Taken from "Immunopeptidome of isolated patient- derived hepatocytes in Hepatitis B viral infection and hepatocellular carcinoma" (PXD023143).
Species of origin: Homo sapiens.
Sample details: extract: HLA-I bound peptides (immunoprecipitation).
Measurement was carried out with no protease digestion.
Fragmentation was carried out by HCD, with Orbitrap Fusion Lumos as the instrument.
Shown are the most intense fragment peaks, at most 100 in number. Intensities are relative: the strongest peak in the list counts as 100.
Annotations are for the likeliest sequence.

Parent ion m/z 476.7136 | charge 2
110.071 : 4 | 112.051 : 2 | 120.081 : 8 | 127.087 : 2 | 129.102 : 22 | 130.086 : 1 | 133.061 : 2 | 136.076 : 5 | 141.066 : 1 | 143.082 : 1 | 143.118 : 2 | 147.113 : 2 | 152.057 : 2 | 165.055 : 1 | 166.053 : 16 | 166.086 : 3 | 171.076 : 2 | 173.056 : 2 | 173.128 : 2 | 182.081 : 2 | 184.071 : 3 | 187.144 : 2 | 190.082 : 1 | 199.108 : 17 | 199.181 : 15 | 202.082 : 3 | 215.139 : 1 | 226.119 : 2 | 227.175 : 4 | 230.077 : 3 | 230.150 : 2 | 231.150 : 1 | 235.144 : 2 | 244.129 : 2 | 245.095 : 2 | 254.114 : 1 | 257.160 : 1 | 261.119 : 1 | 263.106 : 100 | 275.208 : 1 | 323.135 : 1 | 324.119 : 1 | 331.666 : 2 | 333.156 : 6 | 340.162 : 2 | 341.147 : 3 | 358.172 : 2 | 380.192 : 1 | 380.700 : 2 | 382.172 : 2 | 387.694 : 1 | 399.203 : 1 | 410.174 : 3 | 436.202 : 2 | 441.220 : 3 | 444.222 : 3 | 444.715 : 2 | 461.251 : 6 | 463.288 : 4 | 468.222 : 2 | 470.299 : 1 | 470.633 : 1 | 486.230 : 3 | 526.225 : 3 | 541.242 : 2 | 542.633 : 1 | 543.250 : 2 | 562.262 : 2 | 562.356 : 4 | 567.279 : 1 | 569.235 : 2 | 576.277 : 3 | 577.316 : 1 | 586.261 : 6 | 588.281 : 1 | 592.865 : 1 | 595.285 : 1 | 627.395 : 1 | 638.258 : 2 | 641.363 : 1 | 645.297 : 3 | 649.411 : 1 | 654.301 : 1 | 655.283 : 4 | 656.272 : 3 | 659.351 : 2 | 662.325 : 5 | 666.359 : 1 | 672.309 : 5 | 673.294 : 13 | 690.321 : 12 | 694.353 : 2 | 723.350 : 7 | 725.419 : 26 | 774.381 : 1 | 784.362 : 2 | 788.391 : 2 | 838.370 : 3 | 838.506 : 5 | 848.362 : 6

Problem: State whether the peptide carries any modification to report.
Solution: Yes, record oxidation on M8.

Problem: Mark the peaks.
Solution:
120.081,imm F
166.053,y1
199.108,y2-CH4SO
202.082,a2
230.077,b2
244.129,internal DK
245.095,y2-H2O
257.160,internal KQ
263.106,y2
333.156,internal QGF
340.162,b3-H2O
341.147,b3-NH3
358.172,b3
410.174,y3
444.715,precursor-CH4SO²⁺
461.251,internal KQGF
468.222,b4-H2O
486.230,b4
526.225,b5-NH3
543.250,b5
659.351,y6-CH4SO
662.325,a6
672.309,b6-H2O
673.294,b6-NH3
690.321,b6
723.350,y6
774.381,y7-CH4SO
838.370,y7

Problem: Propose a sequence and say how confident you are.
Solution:
#1 NDKQGFPM[Oxidation] | confident

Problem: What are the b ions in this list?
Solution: b2, b3, b4, b5 and b6.

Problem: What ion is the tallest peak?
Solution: Ion y2 is the peak at m/z 263.106: the last 2 residues (PM), charge 1+.